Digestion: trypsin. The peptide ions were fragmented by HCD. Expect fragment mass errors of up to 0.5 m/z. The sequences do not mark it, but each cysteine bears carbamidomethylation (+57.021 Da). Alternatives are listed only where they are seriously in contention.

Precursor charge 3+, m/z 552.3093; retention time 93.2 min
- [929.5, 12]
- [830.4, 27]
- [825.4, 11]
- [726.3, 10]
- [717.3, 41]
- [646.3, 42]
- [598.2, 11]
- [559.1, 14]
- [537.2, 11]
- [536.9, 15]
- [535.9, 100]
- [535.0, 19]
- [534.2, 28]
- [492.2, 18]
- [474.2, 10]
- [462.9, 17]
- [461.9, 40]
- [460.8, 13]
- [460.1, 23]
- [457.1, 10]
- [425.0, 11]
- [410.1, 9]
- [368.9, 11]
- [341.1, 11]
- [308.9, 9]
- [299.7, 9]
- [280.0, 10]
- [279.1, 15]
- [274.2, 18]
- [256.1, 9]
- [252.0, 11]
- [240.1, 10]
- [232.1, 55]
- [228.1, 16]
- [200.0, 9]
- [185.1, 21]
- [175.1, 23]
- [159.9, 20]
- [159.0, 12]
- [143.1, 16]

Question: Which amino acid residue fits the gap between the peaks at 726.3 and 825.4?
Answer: That is a gap of 99.1, so it matches valine (V) (residue mass 99.1).

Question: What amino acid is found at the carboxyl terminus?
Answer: Arginine, written R.

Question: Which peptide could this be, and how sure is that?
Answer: AASPSALQVLASVLDGR (very high, 99%)

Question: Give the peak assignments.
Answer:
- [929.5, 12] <y9>
- [830.4, 27] <y8>
- [825.4, 11] <b9>
- [726.3, 10] <b8>
- [717.3, 41] <y7>
- [646.3, 42] <y6>
- [598.2, 11] <b7 or b13^2>
- [559.1, 14] <y5>
- [537.2, 11] <none>
- [536.9, 15] <none>
- [535.9, 100] <none>
- [535.0, 19] <none>
- [534.2, 28] <none>
- [492.2, 18] <none>
- [474.2, 10] <none>
- [462.9, 17] <none>
- [461.9, 40] <none>
- [460.8, 13] <b10-H2O^2>
- [460.1, 23] <y4>
- [457.1, 10] <a6>
- [425.0, 11] <none>
- [410.1, 9] <none>
- [368.9, 11] <none>
- [341.1, 11] <none>
- [308.9, 9] <none>
- [299.7, 9] <none>
- [280.0, 10] <none>
- [279.1, 15] <none>
- [274.2, 18] <none>
- [256.1, 9] <none>
- [252.0, 11] <none>
- [240.1, 10] <none>
- [232.1, 55] <y2>
- [228.1, 16] <none>
- [200.0, 9] <none>
- [185.1, 21] <none>
- [175.1, 23] <y1>
- [159.9, 20] <none>
- [159.0, 12] <none>
- [143.1, 16] <b2>

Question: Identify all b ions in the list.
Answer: b2, b8 and b9.

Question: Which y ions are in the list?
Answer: y1, y2, y4, y5, y6, y7, y8 and y9.